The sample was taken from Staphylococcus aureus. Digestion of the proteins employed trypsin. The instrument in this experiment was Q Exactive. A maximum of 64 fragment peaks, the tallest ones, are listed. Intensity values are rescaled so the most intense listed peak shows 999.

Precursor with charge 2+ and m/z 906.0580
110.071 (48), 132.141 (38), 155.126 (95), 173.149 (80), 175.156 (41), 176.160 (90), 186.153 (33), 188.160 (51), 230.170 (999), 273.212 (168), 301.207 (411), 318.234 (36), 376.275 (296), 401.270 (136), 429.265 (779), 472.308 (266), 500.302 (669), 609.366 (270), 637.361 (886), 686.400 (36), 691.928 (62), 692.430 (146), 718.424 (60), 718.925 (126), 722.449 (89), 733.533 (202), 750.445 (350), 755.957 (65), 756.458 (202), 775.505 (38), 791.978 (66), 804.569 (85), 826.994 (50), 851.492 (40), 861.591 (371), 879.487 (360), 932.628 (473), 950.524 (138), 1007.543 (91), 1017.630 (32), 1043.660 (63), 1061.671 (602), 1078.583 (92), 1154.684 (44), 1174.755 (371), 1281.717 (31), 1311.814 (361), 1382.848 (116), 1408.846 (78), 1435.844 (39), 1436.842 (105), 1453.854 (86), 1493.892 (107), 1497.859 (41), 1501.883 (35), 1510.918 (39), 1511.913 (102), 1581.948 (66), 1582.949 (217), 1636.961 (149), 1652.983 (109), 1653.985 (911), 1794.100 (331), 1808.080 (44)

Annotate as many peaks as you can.
376.275 y1
733.533 y2
804.569 y3
861.591 y4
932.628 y5
1061.671 y6
1174.755 y7
1311.814 y8
1382.848 y9
691.928 y9^2+
1510.918 y10
755.957 y10^2+
301.207 b1
429.265 b2
500.302 b3
637.361 b4
750.445 b5
879.487 b6
950.524 b7
1007.543 b8
1078.583 b9
1435.844 b10
718.424 b10^2+
1043.660 y6-18
1493.892 y10-17
273.212 a1
401.270 a2
472.308 a3
609.366 a4
722.449 a5
851.492 a6
110.071 H immonium
230.170 whole tag

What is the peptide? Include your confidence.
(+229.16)-AQAHIEAGAK(+229.16)K(+229.16)
Confidence: near certain

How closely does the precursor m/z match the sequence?
m/z (calc) = 906.0590; error = -1.1 ppm.